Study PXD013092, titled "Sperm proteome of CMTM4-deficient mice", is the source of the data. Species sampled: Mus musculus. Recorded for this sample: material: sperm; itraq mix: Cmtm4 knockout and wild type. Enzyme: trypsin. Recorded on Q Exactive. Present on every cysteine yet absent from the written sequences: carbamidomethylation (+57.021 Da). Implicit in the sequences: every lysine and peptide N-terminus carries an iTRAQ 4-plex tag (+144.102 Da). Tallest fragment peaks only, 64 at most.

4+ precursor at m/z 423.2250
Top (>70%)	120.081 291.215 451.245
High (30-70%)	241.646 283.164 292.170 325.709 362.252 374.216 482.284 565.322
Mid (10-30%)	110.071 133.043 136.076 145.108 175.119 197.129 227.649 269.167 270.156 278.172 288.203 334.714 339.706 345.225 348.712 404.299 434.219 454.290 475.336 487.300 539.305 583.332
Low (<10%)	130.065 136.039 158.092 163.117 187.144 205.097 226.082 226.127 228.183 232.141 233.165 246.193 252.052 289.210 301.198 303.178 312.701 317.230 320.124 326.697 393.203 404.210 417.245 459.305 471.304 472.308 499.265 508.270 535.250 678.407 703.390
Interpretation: unknown
Precursor neutral mass: 1688.871 Da